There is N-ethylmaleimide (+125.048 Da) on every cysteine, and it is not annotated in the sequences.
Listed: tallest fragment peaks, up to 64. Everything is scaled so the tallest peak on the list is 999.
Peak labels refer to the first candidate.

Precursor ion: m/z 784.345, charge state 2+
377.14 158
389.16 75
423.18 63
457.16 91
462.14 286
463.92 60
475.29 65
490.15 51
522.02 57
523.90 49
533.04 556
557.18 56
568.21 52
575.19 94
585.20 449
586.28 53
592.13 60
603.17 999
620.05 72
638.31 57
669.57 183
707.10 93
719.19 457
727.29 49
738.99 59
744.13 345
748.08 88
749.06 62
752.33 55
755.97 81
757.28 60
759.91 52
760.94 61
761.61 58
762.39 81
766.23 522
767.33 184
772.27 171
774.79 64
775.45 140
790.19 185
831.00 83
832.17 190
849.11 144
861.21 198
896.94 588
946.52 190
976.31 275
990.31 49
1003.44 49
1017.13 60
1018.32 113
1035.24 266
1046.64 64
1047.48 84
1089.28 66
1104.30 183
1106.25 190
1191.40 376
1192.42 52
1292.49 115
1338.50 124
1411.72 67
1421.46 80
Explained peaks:
- y(3), 462.14
- y(4), 533.04
- y(5), 719.19
- y(6), 790.19
- y(7), 861.21
- y(8), 976.31
- y(9), 1104.30
- y(10), 1191.40
- y(11), 1338.50
- y(11)++, 669.57
- y(12)++, 727.29
- b(3), 377.14
- b(4), 463.92
- b(5), 592.13
- b(6), 707.10
- b(8), 849.11
- b(9), 1035.24
- b(10), 1106.25
- b(11), 1292.49
- b(12), 1421.46
- y(6)-H2O, 772.27
- b(5)-NH3, 575.19
- b(8)-NH3, 832.17
- b(9)-H2O, 1017.13
- b(9)-NH3, 1018.32
- b(10)-NH3, 1089.28
- p-H2O++, 775.45
- y(10) isotope, 1192.42
Leading candidate: NDFSQDAAWAWEK, probability 99%
Modifications: none
Calculated mass: 1566.6739 Da
Bonds covered: 12 of 12
Observed mass: 1566.675 Da
Order not shown by the fragments: none

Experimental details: Digestion of the proteins employed trypsin. Precursors were fragmented using CID; instrument: Orbitrap Fusion Lumos. Fragment masses are of low resolution, good to about 0.5 m/z.